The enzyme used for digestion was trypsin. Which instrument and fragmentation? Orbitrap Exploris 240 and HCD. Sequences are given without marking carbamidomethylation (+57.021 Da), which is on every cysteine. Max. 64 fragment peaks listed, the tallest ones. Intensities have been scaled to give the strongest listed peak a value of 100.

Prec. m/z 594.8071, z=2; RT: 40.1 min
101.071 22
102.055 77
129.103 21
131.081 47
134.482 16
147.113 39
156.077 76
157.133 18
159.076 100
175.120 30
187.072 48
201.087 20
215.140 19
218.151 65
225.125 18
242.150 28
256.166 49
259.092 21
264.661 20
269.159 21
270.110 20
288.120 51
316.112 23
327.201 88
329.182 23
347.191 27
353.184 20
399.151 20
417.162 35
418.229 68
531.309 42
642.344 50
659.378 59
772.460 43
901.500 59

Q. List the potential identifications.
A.
1. TGEEIQIAEAK, 0.99

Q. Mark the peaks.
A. {"147.113": "y1 +K", "218.151": "y2 +A", "347.191": "y3 +E", "418.229": "y4 +A", "531.309": "y5 +I", "659.378": "y6 +Q", "772.460": "y7 +I", "901.500": "y8 +E", "159.076": "b2 +TG", "288.120": "b3 +E", "417.162": "b4 +E", "129.103": "y1-H2O", "329.182": "y3-H2O", "642.344": "y6-NH3", "270.110": "b3-H2O", "399.151": "b4-H2O", "131.081": "a2", "187.072": "GE internal", "201.087": "AE internal", "242.150": "IQ internal", "259.092": "EE internal", "316.112": "GEE internal", "101.071": "imm(Q)", "102.055": "imm(E)"}